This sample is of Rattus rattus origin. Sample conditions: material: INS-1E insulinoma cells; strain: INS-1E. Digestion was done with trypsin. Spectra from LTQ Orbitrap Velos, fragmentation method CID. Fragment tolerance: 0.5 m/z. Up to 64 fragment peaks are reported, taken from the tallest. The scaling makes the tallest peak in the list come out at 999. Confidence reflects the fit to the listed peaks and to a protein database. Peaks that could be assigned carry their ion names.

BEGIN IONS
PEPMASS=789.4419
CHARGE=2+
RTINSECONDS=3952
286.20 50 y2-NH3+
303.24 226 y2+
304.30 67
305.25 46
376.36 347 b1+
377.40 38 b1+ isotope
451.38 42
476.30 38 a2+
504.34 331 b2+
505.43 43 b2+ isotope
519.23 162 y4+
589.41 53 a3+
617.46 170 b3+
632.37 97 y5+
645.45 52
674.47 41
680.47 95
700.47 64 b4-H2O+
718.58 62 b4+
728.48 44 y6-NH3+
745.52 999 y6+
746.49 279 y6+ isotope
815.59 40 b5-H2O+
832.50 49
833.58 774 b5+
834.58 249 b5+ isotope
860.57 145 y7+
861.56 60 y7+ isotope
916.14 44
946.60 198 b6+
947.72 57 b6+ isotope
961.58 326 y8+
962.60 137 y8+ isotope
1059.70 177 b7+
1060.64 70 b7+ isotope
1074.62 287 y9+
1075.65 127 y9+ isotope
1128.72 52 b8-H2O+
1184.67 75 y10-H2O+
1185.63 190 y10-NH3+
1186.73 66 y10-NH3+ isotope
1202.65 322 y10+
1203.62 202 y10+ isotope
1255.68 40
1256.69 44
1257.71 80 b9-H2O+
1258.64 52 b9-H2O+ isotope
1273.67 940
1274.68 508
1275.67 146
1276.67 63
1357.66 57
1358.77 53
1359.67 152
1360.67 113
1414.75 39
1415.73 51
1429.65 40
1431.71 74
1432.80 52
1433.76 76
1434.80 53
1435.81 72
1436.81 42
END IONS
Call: [iTRAQ8plex]-AQLTDLLSEQR
Reliability: confident
Formula: C60[13C]7H116N19[15N]O23 | Monoisotopic mass: 1576.8727 Da | Precursor mass error: -2.2 ppm | Share of listed intensity explained: 69% | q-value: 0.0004 | Source protein: Rab GTPase-binding effector protein 2 (Rabep2, Q62835) | Residues: 483-493 | Neutral mass: 1576.869 Da